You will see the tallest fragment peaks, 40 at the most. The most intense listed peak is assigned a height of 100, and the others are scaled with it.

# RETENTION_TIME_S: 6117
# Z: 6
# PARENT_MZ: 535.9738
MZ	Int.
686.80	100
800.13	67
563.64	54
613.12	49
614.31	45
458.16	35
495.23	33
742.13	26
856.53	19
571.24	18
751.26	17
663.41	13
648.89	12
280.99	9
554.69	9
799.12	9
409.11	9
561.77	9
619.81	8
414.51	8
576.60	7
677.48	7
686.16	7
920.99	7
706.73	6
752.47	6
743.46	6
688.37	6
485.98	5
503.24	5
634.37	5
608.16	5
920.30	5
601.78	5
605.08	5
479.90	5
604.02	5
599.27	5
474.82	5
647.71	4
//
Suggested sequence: DLRAVAKATHGFSGADLEFVVQRAVKLAIK, 0.90
PTMs: none
Mass error: -1.4 ppm
Explained intensity: 51%
Bonds covered: 7 of 29
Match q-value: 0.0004
Protein: Cell division cycle protein 48 (cdc48, Q9P3A7)
Protein positions: 690-719
Taxon: Schizosaccharomyces pombe
Neutral mass: 3209.799 Da
Fragment ions: 563.64: y10^2+ | 613.12: y11^2+ | 686.80: y12^2+ | 751.26: y13^2+ | 619.81: y17^3+ | 648.89: y18^3+ | 634.37: b12^2+ | 742.13: b15^2+ | 495.23: b15^3+ | 663.41: b19^3+ | 571.24: b17^3+ or y15-H2O^3+

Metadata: The sample was prepared from Schizosaccharomyces pombe OY26. Experimental condition: strain: oy26; material: whole cell lysate; extract: in-gel digest with AspN. Digestion enzyme: Asp-N. Run on LTQ Orbitrap Elite, fragmented with CID. Fragments were measured at unit resolution, so match them within 0.5 m/z.